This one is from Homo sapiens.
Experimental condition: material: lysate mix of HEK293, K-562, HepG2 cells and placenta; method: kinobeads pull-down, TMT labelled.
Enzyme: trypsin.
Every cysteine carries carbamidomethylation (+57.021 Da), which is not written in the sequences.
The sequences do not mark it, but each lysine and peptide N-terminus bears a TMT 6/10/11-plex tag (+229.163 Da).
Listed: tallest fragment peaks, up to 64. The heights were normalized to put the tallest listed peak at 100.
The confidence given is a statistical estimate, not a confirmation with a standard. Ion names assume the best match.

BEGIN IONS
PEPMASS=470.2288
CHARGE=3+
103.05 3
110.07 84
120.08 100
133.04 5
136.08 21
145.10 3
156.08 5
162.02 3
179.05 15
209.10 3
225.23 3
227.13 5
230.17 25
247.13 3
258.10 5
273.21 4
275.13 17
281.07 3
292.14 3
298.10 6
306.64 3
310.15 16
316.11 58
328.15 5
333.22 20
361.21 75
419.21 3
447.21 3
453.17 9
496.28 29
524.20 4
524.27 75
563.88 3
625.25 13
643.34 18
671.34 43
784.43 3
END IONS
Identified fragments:
m/z 179.05: y1+
m/z 316.11: y2+
m/z 453.17: y3+
m/z 524.20: y4+
m/z 625.25: y5+
m/z 361.21: b1+
m/z 524.27: b2+
m/z 671.34: b3+
m/z 784.43: b4+
m/z 298.10: y2-H2O+
m/z 333.22: a1+
m/z 496.28: a2+
m/z 643.34: a3+
m/z 209.10: AH internal
m/z 247.13: HH-CO internal
m/z 275.13: HH internal
m/z 292.14: TAH-H2O internal
m/z 310.15: TAH internal
m/z 447.21: TAHH internal
m/z 110.07: Imm-H
m/z 120.08: Imm-F
m/z 133.04: Imm-C(cam)
m/z 136.08: Imm-Y
m/z 230.17: whole tag
First choice: MYFLTAHHC
How sure: 0.99
Next best: n/a
Modified residues: only the fixed ones; Mass error: +1.1 ppm; Matched intensity: 93%; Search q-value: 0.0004